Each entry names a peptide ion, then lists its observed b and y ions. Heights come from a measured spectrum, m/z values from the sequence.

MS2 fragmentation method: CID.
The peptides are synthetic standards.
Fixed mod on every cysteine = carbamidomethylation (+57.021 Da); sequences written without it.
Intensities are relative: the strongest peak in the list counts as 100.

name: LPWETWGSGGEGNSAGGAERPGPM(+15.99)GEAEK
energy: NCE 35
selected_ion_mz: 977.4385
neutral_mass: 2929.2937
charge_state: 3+
ms2:
  347.19: 1  # y3
  397.22: 3  # b3
  417.69: 2  # y8^2
  476.24: 1  # y4
  526.27: 9  # b4
  544.26: 4  # y10^2
  608.78: 1  # y11^2
  627.31: 7  # b5
  644.30: 2  # y12^2
  672.81: 3  # y13^2
  701.33: 7  # y14^2
  736.84: 2  # y15^2
  777.34: 3  # y7
  780.36: 6  # y16^2
  813.39: 11  # b6
  834.37: 5  # y8
  837.38: 4  # y17^2
  865.89: 14  # y18^2
  870.41: 6  # b7
  930.41: 9  # y19^2
  931.42: 12  # y9
  957.45: 64  # b8
  958.92: 13  # y20^2
  987.43: 12  # y21^2
  1000.45: 9  # b20^2
  1014.47: 3  # b9
  1030.95: 26  # y22^2
  1048.97: 2  # b21^2
  1059.46: 100  # y23^2
  1071.49: 2  # b10
  1087.52: 5  # y10
  1126.01: 3  # b23^2
  1152.50: 52  # y24^2
  1199.53: 5  # b24^2
  1200.53: 7  # b11
  1203.02: 60  # y25^2
  1216.56: 2  # y11
  1228.04: 2  # b25^2
  1257.55: 2  # b12
  1267.55: 31  # y26^2
  1287.60: 2  # y12
  1292.56: 6  # b26^2
  1328.08: 4  # b27^2
  1344.62: 2  # y13
  1360.59: 33  # y27^2
  1371.60: 2  # b13
  1392.60: 8  # b28^2
  1401.64: 6  # y14
  1409.11: 2  # y28^2

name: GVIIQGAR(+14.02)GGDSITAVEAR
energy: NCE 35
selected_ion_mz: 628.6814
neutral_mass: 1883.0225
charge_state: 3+
ms2:
  246.16: 7  # y2
  270.18: 5  # b3
  323.68: 5  # y6^2
  375.20: 13  # y3
  380.22: 2  # y7^2
  383.27: 8  # b4
  405.25: 6  # b8^2
  433.76: 14  # b9^2
  462.27: 4  # b10^2
  474.27: 32  # y4
  481.25: 2  # y9^2
  509.76: 2  # y10^2
  511.32: 8  # b5
  519.79: 13  # b11^2
  538.27: 3  # y11^2
  545.30: 31  # y5
  563.30: 31  # b12^2
  568.35: 4  # b6
  619.85: 43  # b13^2
  623.33: 2  # y12^2
  646.35: 100  # y6
  658.85: 3  # y13^2
  670.37: 35  # b14^2
  687.36: 24  # y14^2
  705.89: 14  # b15^2
  751.39: 16  # y15^2
  755.42: 24  # b16^2
  759.44: 7  # y7
  807.93: 13  # y16^2
  809.50: 4  # b8
  819.94: 17  # b17^2
  846.47: 6  # y8
  855.46: 9  # b18^2
  864.47: 11  # y17^2
  866.52: 2  # b9
  923.54: 1  # b10
  961.49: 3  # y9
  1018.52: 14  # y10
  1038.57: 2  # b11
  1075.54: 4  # y11
  1125.60: 5  # b12
  1238.69: 2  # b13

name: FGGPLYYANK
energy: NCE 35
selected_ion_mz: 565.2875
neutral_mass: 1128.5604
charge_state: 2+
ms2:
  205.10: 20  # b2
  261.16: 15  # y2
  262.12: 21  # b3
  332.19: 27  # y3
  359.17: 3  # b4
  386.21: 4  # y6^2
  434.73: 66  # y7^2
  463.24: 84  # y8^2
  472.26: 39  # b5
  491.75: 9  # y9^2
  495.26: 100  # y4
  635.32: 77  # b6
  658.32: 89  # y5
  771.40: 16  # y6
  798.38: 23  # b7
  868.46: 50  # y7
  869.42: 41  # b8
  925.48: 58  # y8
  982.50: 36  # y9
  983.46: 26  # b9

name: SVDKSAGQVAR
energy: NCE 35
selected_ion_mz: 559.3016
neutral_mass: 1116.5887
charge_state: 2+
ms2:
  175.12: 5  # y1
  187.11: 7  # b2
  246.16: 5  # y2
  294.65: 1  # b6^2
  302.13: 5  # b3
  345.22: 6  # y3
  408.74: 29  # y8^2
  430.23: 8  # b4
  466.25: 64  # y9^2
  472.25: 4  # b10^2
  473.28: 4  # y4
  515.79: 9  # y10^2
  517.26: 16  # b5
  530.30: 36  # y5
  588.30: 14  # b6
  601.34: 44  # y6
  645.32: 2  # b7
  688.37: 100  # y7
  773.38: 4  # b8
  816.47: 9  # y8
  931.50: 18  # y9
  943.48: 4  # b10

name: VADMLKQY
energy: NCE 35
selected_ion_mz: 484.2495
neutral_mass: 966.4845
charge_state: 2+
ms2:
  171.11: 25  # b2
  182.08: 49  # y1
  286.14: 22  # b3
  310.14: 14  # y2
  329.68: 1  # b6^2
  341.68: 13  # y5^2
  393.71: 14  # b7^2
  399.20: 6  # y6^2
  417.18: 12  # b4
  434.72: 1  # y7^2
  438.23: 45  # y3
  530.26: 39  # b5
  551.32: 38  # y4
  658.36: 20  # b6
  682.36: 21  # y5
  786.42: 82  # b7
  797.39: 100  # y6
  868.42: 13  # y7

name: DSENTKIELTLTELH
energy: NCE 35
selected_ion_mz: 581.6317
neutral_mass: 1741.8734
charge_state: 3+
ms2:
  203.07: 3  # b2
  269.16: 9  # y2
  306.67: 3  # y5^2
  332.11: 1  # b3
  338.15: 2  # b6^2
  357.20: 8  # y6^2
  394.69: 3  # b7^2
  398.20: 19  # y3
  413.74: 8  # y7^2
  446.15: 5  # b4
  459.21: 13  # b8^2
  478.26: 4  # y8^2
  499.25: 100  # y4
  515.76: 28  # b9^2
  534.80: 7  # y9^2
  547.20: 15  # b5
  566.28: 79  # b10^2
  598.85: 3  # y10^2
  612.34: 39  # y5
  622.82: 19  # b11^2
  649.37: 8  # y11^2
  673.35: 34  # b12^2
  675.29: 10  # b6
  706.39: 13  # y12^2
  713.38: 30  # y6
  737.87: 7  # b13^2
  770.91: 10  # y13^2
  788.38: 6  # b7
  794.41: 8  # b14^2
  814.43: 3  # y14^2
  826.47: 9  # y7
  917.42: 11  # b8
  955.51: 2  # y8
  1030.51: 7  # b9
  1131.55: 4  # b10

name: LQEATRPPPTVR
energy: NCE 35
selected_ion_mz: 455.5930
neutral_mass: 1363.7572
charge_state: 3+
ms2:
  242.15: 10  # b2
  333.70: 2  # y6^2
  350.19: 2  # b6^2
  371.19: 2  # b3
  411.75: 4  # y7^2
  462.27: 2  # y8^2
  497.79: 8  # y9^2
  562.31: 100  # y10^2
  626.34: 9  # y11^2
  666.39: 2  # y6

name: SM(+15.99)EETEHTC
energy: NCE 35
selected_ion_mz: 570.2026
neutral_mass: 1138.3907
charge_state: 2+
ms2:
  179.05: 6  # y1
  235.07: 45  # b2
  273.60: 1  # y4^2
  280.10: 17  # y2
  324.13: 2  # y5^2
  364.12: 18  # b3
  417.16: 20  # y3
  430.66: 1  # b7^2
  453.17: 10  # y7^2
  481.18: 9  # b8^2
  493.16: 49  # b4
  526.69: 25  # y8^2
  546.20: 39  # y4
  594.21: 7  # b5
  647.25: 36  # y5
  723.25: 5  # b6
  776.29: 27  # y6
  860.31: 13  # b7
  905.33: 100  # y7
  961.36: 27  # b8

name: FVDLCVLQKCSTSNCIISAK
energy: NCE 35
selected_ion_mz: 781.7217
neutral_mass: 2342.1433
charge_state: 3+
ms2:
  247.14: 1  # b2
  305.18: 17  # y3
  362.17: 1  # b3
  418.27: 7  # y4
  446.73: 2  # y8^2
  497.26: 4  # y9^2
  531.35: 5  # y5
  540.77: 3  # y10^2
  552.30: 5  # b9^2
  632.31: 5  # b10^2
  635.29: 3  # b5
  675.83: 10  # b11^2
  684.83: 5  # y12^2
  691.38: 8  # y6
  726.35: 3  # b12^2
  734.35: 7  # b6
  748.86: 3  # y13^2
  769.87: 100  # b13^2
  805.42: 16  # y7
  826.89: 6  # b14^2
  847.44: 5  # b7
  854.94: 6  # y15^2
  892.46: 16  # y8
  906.91: 6  # b15^2
  934.96: 8  # y16^2
  963.45: 4  # b16^2
  975.50: 6  # b8
  991.50: 7  # y17^2
  993.50: 14  # y9
  1019.99: 39  # b17^2
  1049.01: 18  # y18^2
  1063.51: 14  # b18^2
  1080.54: 8  # y10
  1099.03: 9  # b19^2
  1103.59: 2  # b9
  1240.57: 1  # y11
  1263.62: 2  # b10
  1350.65: 2  # b11
  1368.66: 1  # y12

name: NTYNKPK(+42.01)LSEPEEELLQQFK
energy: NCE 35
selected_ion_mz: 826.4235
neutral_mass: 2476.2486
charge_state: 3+
ms2:
  275.65: 1  # y4^2
  294.18: 6  # y2
  379.16: 3  # b3
  388.74: 1  # y6^2
  422.24: 12  # y3
  444.73: 2  # b7^2
  493.20: 7  # b4
  501.27: 7  # b8^2
  517.78: 1  # y8^2
  544.79: 3  # b9^2
  550.30: 37  # y4
  582.30: 2  # y9^2
  609.31: 15  # b10^2
  621.30: 7  # b5
  630.83: 100  # y10^2
  657.84: 1  # b11^2
  663.38: 36  # y5
  695.35: 6  # y11^2
  718.35: 1  # b6
  722.36: 5  # b12^2
  738.86: 8  # y12^2
  776.47: 18  # y6
  786.88: 12  # b13^2
  795.41: 8  # y13^2
  851.40: 13  # b14^2
  888.46: 8  # b7
  905.51: 16  # y7
  907.94: 16  # b15^2
  928.99: 21  # y15^2
  964.49: 34  # b16^2
  993.03: 11  # y16^2
  1001.54: 17  # b8
  1028.52: 37  # b17^2
  1034.55: 16  # y8
  1050.05: 30  # y17^2
  1088.57: 9  # b9
  1092.54: 25  # b18^2
  1131.59: 61  # y18^2
  1163.59: 5  # y9
  1166.08: 48  # b19^2
  1182.11: 2  # y19^2
  1217.62: 61  # b10
  1260.65: 58  # y10
  1389.69: 4  # y11
  1476.72: 6  # y12
  1572.75: 1  # b13

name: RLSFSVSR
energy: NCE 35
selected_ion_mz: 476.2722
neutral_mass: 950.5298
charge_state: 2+
ms2:
  175.12: 72  # y1
  252.65: 11  # b4^2
  262.15: 10  # y2
  270.19: 7  # b2
  296.17: 2  # b5^2
  298.16: 6  # y5^2
  341.68: 2  # y6^2
  345.70: 3  # b6^2
  357.22: 8  # b3
  361.22: 9  # y3
  389.22: 6  # b7^2
  398.22: 2  # y7^2
  448.25: 31  # y4
  504.29: 17  # b4
  591.32: 39  # b5
  595.32: 20  # y5
  682.35: 87  # y6
  690.39: 100  # b6
  777.43: 90  # b7
  795.44: 95  # y7

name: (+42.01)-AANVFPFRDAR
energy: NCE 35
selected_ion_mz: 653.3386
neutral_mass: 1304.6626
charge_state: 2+
ms2:
  246.16: 47  # y2
  299.14: 4  # b3
  361.18: 1  # y3
  398.20: 5  # b4
  454.74: 1  # y7^2
  761.41: 3  # y6
  908.47: 2  # y7
  945.49: 1  # b8
  1060.52: 100  # b9
  1131.56: 3  # b10

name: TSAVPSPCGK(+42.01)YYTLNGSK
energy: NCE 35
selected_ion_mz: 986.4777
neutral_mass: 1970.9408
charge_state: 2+
ms2:
  359.19: 4  # b4
  405.21: 1  # y4
  543.28: 1  # b6
  586.80: 1  # y10^2
  619.34: 3  # y6
  715.34: 16  # y12^2
  727.83: 3  # b13^2
  758.86: 2  # y13^2
  782.40: 7  # y7
  784.38: 1  # b14^2
  800.36: 2  # b8
  807.39: 100  # y14^2
  856.92: 10  # y15^2
  857.38: 5  # b9
  892.44: 4  # y16^2
  945.47: 3  # y8
  1027.49: 2  # b10
  1115.57: 1  # y9
  1172.59: 3  # y10
  1190.55: 4  # b11
  1332.63: 2  # y11
  1353.61: 2  # b12
  1429.68: 11  # y12
  1516.71: 2  # y13
  1567.75: 2  # b14
  1613.76: 42  # y14